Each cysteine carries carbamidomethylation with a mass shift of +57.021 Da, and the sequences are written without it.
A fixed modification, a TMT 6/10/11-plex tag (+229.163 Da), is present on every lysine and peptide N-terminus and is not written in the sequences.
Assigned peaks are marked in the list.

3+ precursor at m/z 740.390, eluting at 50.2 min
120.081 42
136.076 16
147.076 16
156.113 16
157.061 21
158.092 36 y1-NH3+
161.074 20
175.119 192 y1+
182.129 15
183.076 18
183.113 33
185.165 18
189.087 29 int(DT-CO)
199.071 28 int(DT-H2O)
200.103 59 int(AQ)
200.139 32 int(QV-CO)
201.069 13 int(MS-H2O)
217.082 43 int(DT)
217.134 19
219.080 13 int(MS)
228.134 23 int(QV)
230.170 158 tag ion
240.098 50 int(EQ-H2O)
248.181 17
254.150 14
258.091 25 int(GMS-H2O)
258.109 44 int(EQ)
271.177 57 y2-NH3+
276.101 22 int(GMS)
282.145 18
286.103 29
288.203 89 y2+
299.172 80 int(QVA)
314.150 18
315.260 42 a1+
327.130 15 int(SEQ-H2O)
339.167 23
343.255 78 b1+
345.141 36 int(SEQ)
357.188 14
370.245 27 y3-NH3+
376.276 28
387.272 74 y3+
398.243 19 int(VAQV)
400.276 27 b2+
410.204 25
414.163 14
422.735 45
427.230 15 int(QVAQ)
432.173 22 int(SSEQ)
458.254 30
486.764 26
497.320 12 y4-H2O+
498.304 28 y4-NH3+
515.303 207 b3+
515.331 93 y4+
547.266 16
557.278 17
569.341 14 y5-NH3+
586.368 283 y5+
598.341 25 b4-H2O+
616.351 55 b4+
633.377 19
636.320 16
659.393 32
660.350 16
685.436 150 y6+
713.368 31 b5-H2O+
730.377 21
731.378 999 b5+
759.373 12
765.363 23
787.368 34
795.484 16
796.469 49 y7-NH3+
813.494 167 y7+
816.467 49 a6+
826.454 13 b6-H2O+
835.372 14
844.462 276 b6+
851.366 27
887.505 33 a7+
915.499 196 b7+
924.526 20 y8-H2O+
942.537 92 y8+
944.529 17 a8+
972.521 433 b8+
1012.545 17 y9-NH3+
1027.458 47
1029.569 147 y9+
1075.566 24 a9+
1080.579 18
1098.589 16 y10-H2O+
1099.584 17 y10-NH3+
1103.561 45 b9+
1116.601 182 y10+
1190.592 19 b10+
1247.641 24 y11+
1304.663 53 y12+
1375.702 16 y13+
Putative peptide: IGDTDLAGMSSEQVAQVLR
P(correct): 0.99
Modifications: only the fixed ones; Formula: C90[13C]4H160N25[15N]O33S; Calculated monoisotopic mass: 2218.1466 Da; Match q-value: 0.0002; Neutral mass: 2218.148 Da; Residues the ladder does not order: none

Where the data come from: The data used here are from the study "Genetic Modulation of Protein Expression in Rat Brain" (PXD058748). Sample species: Rattus norvegicus. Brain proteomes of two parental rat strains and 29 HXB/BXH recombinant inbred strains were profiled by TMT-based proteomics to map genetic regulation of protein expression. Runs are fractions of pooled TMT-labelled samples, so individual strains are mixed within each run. The sample: material: whole brain. Digested with trypsin. Data were collected with HCD fragmentation on Orbitrap Fusion.